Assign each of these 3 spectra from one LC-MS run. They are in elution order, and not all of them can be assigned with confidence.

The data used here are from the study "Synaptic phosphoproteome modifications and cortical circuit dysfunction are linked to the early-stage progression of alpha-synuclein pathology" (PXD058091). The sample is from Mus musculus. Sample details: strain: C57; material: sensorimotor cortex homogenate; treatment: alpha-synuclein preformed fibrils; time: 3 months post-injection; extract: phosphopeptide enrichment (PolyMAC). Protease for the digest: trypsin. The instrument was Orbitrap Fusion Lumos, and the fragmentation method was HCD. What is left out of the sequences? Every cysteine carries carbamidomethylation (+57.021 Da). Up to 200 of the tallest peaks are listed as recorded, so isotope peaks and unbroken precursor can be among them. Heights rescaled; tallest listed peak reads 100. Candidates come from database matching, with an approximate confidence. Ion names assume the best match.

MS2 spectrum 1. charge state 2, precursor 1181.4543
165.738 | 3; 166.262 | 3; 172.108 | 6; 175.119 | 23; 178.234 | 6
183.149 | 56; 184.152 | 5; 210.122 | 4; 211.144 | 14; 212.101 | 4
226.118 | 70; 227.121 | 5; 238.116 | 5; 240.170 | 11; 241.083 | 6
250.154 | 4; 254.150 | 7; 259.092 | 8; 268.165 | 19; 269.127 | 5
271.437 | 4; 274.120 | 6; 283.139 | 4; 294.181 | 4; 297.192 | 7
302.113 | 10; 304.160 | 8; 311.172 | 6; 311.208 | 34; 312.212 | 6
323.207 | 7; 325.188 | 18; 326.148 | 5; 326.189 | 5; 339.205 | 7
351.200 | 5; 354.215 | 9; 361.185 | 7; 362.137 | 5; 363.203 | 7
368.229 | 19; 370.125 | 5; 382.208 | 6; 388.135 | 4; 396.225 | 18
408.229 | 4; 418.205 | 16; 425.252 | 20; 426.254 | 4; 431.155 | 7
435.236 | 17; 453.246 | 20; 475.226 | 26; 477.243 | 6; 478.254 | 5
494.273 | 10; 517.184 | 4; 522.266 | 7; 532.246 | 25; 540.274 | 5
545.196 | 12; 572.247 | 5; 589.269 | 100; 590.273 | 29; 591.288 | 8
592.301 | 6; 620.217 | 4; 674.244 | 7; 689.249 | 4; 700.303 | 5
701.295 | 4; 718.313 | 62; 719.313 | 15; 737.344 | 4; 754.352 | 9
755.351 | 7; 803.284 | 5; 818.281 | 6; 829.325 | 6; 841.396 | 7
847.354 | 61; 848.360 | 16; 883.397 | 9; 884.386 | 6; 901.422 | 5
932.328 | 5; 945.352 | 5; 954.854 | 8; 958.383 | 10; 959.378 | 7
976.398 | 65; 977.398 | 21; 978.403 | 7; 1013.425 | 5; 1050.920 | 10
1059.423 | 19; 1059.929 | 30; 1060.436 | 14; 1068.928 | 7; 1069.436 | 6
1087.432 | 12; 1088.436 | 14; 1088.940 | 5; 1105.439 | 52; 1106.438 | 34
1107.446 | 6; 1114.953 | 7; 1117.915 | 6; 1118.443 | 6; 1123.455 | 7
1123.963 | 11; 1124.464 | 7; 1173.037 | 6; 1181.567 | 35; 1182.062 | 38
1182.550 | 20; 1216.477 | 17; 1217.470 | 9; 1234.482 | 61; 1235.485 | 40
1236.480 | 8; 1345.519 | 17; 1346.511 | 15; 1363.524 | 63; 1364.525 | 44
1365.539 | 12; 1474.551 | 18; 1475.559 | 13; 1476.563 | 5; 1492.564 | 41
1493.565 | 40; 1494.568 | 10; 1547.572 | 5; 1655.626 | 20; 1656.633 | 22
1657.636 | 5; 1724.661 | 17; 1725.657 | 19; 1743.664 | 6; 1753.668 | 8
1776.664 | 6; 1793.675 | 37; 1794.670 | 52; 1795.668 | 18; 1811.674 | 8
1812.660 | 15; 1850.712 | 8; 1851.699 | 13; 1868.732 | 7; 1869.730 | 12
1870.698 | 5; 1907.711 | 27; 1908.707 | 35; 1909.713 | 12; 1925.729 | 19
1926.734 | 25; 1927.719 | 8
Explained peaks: 175.119 = y1 +R, 304.160 = y2 +E, 361.185 = y3 +G, 418.205 = y4 +G, 475.226 = y5 +G, 532.246 = y6 +G, 589.269 = y7 +G, 718.313 = y8 +E, 847.354 = y9 +E, 976.398 = y10 +E, 1105.439 = y11 +E, 1234.482 = y12 +E, 1363.524 = y13 +E, 1492.564 = y14 +E, 1655.626 = y15 +Y, 226.118 = b3 +AGP, 339.205 = b4 +L, 396.225 = b5 +G, 453.246 = b6 +G, 540.274 = b7 +S, 572.247 = y7-NH3, 700.303 = y8-H2O, 958.383 = y10-H2O, 1087.432 = y11-H2O, 1216.477 = y12-H2O, 1345.519 = y13-H2O, 1474.551 = y14-H2O, 1724.661 = y16-H3PO4, 1811.674 = y17-H3PO4, 1925.729 = y19-H3PO4, 435.236 = b6-H2O, 522.266 = b7-H2O, 1812.660 = b17-H2O, 311.208 = a4, 368.229 = a5, 425.252 = a6, 183.149 = internal PL-CO, 211.144 = internal PL, 241.083 = internal EE-H2O, 259.092 = internal EE, 268.165 = internal GPL, 325.188 = internal GPLG, 370.125 = internal EEE-H2O, 388.135 = internal EEE, 184.152 = internal PL-CO M+1, 227.121 = b3 M+1, 312.212 = a4 M+1, 326.189 = internal GPLG M+1, 426.254 = a6 M+1, 590.273 = y7 M+1, 719.313 = y8 M+1, 848.360 = y9 M+1, 959.378 = y10-H2O M+1, 977.398 = y10 M+1, 978.403 = y10 M+2, 1088.436 = y11-H2O M+1, 1106.438 = y11 M+1, 1107.446 = y11 M+2, 1235.485 = y12 M+1, 1236.480 = y12 M+2, 1346.511 = y13-H2O M+1, 1364.525 = y13 M+1, 1365.539 = y13 M+2, 1475.559 = y14-H2O M+1, 1476.563 = y14-H2O M+2, 1493.565 = y14 M+1, 1494.568 = y14 M+2, 1656.633 = y15 M+1, 1657.636 = y15 M+2, 1725.657 = y16-H3PO4 M+1, 1926.734 = y19-H3PO4 M+1
Best match: AGPLGGSS(ph)YEEEEEEEGGGGGER
Conf.: probable
Runners-up: AGPLGGS(ph)SYEEEEEEEGGGGGER [unlikely]
The peaks do not settle the modification site.
Stretches of unproven order: A1-P3

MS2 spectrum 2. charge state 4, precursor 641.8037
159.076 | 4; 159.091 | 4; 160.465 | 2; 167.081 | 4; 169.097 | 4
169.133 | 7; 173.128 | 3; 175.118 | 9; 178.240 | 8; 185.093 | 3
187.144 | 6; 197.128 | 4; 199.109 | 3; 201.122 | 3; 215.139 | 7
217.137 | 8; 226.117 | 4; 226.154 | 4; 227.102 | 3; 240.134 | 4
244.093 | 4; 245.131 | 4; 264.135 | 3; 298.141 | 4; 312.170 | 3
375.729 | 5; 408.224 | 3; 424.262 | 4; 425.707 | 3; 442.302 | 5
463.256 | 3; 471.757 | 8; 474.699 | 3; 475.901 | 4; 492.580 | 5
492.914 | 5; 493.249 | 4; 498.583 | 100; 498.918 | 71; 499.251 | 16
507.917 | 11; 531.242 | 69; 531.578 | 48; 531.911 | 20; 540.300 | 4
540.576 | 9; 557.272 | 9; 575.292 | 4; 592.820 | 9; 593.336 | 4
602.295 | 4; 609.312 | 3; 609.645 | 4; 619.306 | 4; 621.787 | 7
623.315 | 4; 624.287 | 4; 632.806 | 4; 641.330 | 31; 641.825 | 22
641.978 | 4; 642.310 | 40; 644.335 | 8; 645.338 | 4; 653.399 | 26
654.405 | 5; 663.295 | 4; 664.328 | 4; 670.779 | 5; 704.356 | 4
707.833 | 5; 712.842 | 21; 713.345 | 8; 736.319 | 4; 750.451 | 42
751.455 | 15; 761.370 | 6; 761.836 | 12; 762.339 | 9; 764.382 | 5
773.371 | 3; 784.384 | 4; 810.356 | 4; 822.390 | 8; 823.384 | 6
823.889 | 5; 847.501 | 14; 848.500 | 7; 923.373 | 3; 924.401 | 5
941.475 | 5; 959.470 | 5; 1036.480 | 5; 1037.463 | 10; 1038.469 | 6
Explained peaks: 173.128 = y3 2+ +VVK, 442.302 = y4 +P, 653.399 = y6 +PN, 750.451 = y7 +P, 375.729 = y7 2+, 847.501 = y8 +P, 424.262 = y8 2+, 159.076 = b2 +TG, 644.335 = b6, 670.779 = b11 2+, 557.272 = b10-H3PO4 2+, 621.787 = b11-H3PO4 2+, 761.836 = b13-H3PO4 2+, 810.356 = b14-H3PO4 2+, 408.224 = internal PNPV, 645.338 = b6 M+1, 654.405 = y6 M+1, 751.455 = y7 M+1, 762.339 = b13-H3PO4 2+ M+1, 848.500 = y8 M+1
Best match: TGIRTDS(ph)REDEIS(ph)PPPPNPVVK
Conf.: probable
Runners-up: TGIRT(ph)DSREDEIS(ph)PPPPNPVVK [unlikely]
The peaks do not settle the modification site.
Stretches of unproven order: T1-G2, I3-D6, S7-E11, I12-P14, P17-N18, V20-K22

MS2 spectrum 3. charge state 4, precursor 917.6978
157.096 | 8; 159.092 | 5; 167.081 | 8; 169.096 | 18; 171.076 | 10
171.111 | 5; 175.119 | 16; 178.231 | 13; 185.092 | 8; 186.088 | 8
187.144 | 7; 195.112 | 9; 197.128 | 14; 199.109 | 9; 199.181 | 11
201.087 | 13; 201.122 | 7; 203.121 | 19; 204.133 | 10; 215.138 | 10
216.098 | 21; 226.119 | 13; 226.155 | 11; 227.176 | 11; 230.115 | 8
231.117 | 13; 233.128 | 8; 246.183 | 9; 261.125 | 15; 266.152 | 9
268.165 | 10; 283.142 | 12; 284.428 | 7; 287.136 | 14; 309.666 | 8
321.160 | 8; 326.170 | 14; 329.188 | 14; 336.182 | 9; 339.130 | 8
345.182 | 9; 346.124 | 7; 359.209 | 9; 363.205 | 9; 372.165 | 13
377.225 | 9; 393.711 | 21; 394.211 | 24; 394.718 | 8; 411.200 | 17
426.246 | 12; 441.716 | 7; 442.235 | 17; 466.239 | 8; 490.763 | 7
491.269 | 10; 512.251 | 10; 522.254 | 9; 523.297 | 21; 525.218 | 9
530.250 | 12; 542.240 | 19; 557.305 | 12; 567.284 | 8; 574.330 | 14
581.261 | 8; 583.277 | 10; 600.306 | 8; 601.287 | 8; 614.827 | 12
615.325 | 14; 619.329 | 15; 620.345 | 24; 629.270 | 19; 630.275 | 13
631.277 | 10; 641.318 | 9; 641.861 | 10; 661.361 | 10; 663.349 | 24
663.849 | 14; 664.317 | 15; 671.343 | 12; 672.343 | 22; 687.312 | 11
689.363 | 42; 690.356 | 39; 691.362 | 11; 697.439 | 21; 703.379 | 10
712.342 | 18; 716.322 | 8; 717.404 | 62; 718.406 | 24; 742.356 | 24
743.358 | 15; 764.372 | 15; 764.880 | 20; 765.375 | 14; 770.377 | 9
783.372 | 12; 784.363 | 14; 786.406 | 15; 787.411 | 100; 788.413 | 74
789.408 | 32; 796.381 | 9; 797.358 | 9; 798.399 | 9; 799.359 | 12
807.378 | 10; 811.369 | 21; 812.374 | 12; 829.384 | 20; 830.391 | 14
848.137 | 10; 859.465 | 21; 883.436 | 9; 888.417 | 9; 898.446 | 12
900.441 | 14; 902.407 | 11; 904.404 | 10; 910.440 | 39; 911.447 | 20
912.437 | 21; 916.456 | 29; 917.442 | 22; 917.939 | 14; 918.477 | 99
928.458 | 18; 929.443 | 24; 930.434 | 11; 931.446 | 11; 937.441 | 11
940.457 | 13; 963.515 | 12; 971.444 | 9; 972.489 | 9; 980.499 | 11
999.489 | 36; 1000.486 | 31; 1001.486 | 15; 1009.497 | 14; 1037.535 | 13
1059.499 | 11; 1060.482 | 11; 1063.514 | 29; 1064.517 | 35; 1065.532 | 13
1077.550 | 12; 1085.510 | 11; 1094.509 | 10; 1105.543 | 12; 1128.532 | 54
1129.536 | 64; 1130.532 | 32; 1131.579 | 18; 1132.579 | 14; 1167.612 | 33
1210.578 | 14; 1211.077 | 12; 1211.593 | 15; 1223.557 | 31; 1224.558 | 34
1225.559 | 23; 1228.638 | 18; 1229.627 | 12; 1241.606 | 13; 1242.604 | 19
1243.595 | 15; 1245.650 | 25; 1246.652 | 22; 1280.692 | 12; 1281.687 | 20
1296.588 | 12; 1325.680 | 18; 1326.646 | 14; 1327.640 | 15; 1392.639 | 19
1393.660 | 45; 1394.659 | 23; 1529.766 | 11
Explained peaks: 175.119 = y1 +R, 329.188 = y3 +PG, 426.246 = y4 +P, 523.297 = y5 +P, 620.345 = y6 +P, 717.404 = y7 +P, 359.209 = y7 2+, 712.342 = y13 2+, 784.363 = y15 2+ +SG, 171.111 = b2 +GI, 268.165 = b3 +P, 859.465 = b9, 393.711 = y8-H3PO4 2+, 1131.579 = y11-H3PO4, 1228.638 = y12-H3PO4, 614.827 = y12-H3PO4 2+, 663.349 = y13-H3PO4 2+, 1210.578 = y23-H3PO4 2+, 615.325 = y12-H3PO4 2+ M+1, 663.849 = y13-H3PO4 2+ M+1, 718.406 = y7 M+1, 1132.579 = y11-H3PO4 M+1, 1211.077 = y23-H3PO4 2+ M+1
Best match: GIPPPPQTAPPPPPAPYYFDSGPPPTFS(ph)PPPPPGR
Conf.: likely
Runners-up: GIPPPPQTAPPPPPAPYYFDSGPPPT(ph)FSPPPPPGR [unlikely]
The peaks do not settle the modification site.
Looks chimeric with: AYHEQLSVAEITNACFEPANQMVK, charge 3, m/z 917.44; its peaks: 246.183 = y2, 372.165 = b3, 629.270 = b5, 690.356 = y6, 787.411 = y7, 829.384 = b7, 916.456 = y8, 999.489 = b9, 1128.532 = b10, 1223.557 = y10, 1241.606 = b11